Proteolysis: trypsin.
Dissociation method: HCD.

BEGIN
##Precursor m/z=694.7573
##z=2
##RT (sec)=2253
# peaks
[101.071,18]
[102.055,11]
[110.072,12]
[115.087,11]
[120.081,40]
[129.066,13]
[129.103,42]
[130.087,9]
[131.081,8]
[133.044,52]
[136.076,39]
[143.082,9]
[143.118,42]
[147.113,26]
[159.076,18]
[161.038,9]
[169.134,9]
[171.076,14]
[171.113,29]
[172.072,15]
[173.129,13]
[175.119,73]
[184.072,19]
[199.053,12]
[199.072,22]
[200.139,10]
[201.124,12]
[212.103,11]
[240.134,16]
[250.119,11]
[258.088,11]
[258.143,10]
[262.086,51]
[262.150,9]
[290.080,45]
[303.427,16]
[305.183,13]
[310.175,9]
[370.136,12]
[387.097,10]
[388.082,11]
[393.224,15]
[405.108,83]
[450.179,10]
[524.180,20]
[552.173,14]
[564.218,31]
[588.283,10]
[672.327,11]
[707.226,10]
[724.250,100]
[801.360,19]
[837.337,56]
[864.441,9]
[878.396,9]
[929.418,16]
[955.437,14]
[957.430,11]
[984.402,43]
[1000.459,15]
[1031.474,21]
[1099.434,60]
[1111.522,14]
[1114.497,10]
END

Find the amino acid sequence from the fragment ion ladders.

Precursor record: m/z 694.7573 | charge 2+ | neutral mass 1387.500 Da.

From the C-terminus, the y series, with water plus one proton (19.018) as its origin:
y1 175.119: +156.101 = R
y3 450.179: +275.060 = possibly C(+57.02) + D
y4 564.218: +114.039 = N
y5 724.250: +160.032 = C(+57.02)
y6 837.337: +113.087 = L/I
y7 984.402: +147.065 = F
y8 1099.434: +115.032 = D
Whole peptide (MH+) minus the last y ion: 289.07 = possibly C(+57.02) + E

b ions in order from the N-terminus, measured from a proton (1.007):
b2 290.080: +289.073 = possibly C(+57.02) + E
b3 405.108: +115.028 = D
b4 552.173: +147.065 = F

Result: [289.073]DFLC[+57.0215]N[275.060]R, incomplete where a mass is shown. Read L as L or I.

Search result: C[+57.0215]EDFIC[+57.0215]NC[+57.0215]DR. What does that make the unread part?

C[+57.0215]E weighs 289.073, for the gap of 289.073.
C[+57.0215]D weighs 275.058, for the gap of 275.060.
The peptide's calculated mass is 1387.496 Da.

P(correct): 0.99
Assignments: 175.12 -> y1 +R, 450.18 -> y3 +C[+57.0215]D, 564.22 -> y4 +N, 724.25 -> y5 +C[+57.0215], 837.34 -> y6 +I, 984.40 -> y7 +F, 1099.43 -> y8 +D, 290.08 -> b2 +C[+57.0215]E, 405.11 -> b3 +D, 552.17 -> b4 +F, 707.23 -> y5-NH3, 387.10 -> b3-H2O, 133.04 -> a1, 262.09 -> a2, 524.18 -> a4, 102.06 -> imm. E, 120.08 -> imm. F